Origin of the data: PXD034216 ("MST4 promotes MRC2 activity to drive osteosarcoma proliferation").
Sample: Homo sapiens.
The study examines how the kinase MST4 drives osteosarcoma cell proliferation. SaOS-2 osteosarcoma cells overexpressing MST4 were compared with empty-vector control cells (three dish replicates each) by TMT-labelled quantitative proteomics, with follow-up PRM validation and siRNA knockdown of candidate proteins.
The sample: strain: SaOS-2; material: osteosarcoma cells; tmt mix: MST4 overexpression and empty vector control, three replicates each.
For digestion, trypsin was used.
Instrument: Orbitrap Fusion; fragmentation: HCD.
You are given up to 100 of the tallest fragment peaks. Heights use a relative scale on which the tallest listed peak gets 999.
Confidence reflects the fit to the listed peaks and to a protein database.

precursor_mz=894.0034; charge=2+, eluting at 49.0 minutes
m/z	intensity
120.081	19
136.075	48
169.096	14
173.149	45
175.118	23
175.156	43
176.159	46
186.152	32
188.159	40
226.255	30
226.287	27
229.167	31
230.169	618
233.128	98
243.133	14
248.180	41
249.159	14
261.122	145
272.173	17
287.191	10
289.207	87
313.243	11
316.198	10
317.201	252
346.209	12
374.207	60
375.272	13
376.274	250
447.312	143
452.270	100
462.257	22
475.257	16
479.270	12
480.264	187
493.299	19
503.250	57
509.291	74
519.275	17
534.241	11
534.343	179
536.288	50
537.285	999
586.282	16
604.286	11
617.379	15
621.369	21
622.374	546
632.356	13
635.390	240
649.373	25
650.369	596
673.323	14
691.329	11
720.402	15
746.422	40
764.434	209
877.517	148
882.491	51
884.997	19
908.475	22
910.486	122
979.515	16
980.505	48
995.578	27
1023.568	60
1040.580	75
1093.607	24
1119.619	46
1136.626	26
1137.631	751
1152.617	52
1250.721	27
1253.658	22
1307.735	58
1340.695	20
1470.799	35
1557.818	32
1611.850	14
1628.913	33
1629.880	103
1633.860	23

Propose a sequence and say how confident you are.
[TMT6plex]-SYGIPYIETSAK[TMT6plex]
ID confidence: confident

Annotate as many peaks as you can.
136.08,immonium Y
230.17,tag ion
233.13,int(PY-CO)
243.13,int(IE)
261.12,int(PY)
289.21,a1
317.20,b1
374.21,int(IPY)
376.27,y1
447.31,y2
452.27,a2
462.26,b2-H2O
480.26,b2
503.25,int(PYIE)
509.29,a3
519.28,b3-H2O
534.34,y3
537.29,b3
617.38,y4-H2O
622.37,a4
632.36,b4-H2O
635.39,y4
650.37,b4
691.33,int(PYIETS)
746.42,y5-H2O
764.43,y5
877.52,y6
882.49,a6
885.00,p-H2O²⁺
910.49,b6
995.58,a7
1023.57,b7
1040.58,y7
1119.62,y8-H2O
1137.63,y8
1152.62,b8
1250.72,y9
1253.66,b9
1307.74,y10
1340.70,b10
1470.80,y11

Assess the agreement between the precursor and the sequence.
A theoretical m/z of 894.0032 puts the error at +0.2 ppm.